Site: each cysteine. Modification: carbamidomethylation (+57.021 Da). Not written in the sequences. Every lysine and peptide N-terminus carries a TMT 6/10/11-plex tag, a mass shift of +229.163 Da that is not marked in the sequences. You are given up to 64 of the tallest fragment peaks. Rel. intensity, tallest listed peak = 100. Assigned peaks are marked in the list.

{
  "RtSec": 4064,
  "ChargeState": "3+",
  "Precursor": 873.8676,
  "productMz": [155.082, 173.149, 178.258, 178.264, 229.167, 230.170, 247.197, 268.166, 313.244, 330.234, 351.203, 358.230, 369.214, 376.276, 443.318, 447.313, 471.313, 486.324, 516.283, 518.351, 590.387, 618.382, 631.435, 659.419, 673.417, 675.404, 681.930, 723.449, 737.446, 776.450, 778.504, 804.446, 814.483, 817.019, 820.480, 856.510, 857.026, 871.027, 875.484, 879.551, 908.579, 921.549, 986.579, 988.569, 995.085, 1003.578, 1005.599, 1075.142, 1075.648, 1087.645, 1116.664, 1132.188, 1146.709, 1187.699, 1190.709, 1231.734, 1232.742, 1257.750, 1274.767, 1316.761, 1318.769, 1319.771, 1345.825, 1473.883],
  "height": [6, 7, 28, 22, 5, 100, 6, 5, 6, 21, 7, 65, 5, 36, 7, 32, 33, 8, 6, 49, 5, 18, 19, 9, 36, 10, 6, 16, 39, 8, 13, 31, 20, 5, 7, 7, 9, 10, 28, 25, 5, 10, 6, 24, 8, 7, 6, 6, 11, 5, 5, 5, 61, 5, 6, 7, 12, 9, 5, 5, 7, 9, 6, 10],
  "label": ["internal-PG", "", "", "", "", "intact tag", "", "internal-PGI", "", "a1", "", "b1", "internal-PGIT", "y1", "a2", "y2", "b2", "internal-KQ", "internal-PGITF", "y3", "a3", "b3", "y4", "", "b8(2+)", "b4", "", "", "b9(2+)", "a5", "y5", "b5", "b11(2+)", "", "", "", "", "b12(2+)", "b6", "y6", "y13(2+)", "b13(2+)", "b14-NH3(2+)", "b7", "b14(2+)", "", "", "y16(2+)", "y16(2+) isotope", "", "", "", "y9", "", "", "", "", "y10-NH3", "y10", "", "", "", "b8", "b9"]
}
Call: QIFGEAIKQPGITFIAAK (99%)
Mods: only the fixed ones | Elemental formula: C115[13C]12H206N25[15N]3O30 | Monoisotopic mass: 2618.5768 Da | Explained intensity: 78% | Backbone bonds with an ion: 16 of 17 | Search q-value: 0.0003 | Protein match: Cathepsin D (Ctsd, G3I4W7) | Residues: 173-190 | Protein's organism: Cricetulus griseus | Order not shown by the fragments: P10-G11

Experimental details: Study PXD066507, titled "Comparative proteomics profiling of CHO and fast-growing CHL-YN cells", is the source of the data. The sample derives from Cricetulus griseus. Experimental condition: tmt channels: CHO-K1-IgG cells, CHL-YN-IgG cells, lung tissue (triplicates); fraction: 23. The protease here was trypsin. Instrument: Orbitrap Fusion Lumos, HCD.